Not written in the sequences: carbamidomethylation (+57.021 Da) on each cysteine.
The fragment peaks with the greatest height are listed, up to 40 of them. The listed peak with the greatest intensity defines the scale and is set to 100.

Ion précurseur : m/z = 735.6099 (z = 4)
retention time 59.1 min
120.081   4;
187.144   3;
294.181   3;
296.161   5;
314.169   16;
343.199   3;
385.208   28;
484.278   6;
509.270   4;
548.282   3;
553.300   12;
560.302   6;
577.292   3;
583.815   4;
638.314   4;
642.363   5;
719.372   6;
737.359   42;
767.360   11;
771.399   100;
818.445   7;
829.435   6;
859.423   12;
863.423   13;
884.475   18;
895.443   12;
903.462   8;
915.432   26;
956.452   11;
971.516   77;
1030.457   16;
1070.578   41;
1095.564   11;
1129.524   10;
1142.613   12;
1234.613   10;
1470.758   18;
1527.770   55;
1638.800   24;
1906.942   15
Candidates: {"AGSYKLENFCIEPTSFTVKEESQFK": "90%"}
Modified residues: only the fixed ones
Chemical formula: C132H199N31O43S
Calculated monoisotopic mass: 2938.4059 Da
Precursor mass error: +1.6 ppm
Explained intensity: 23%
Cleavages seen: 8 of 24
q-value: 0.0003
Peak annotations: 120.08 (F immonium), 294.18 (y2), 509.27 (y4), 548.28 (y9^2), 638.31 (y5), 767.36 (y6), 863.42 (b8), 895.44 (y7), 956.45 (y16-H2O^2), 1095.56 (y9), 1527.77 (y13), 1638.80 (y14-H2O)

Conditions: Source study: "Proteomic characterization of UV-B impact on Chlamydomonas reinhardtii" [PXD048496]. Taxon: Chlamydomonas reinhardtii. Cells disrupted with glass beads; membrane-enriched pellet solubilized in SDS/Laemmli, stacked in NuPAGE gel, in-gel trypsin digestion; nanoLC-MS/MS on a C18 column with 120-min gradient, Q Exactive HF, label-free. Recorded for this sample: material: cells, membrane-enriched pellet; treatment: UV-B; time: 16 h; medium: High Salt Medium. Digestion: trypsin. Acquired on Q Exactive HF.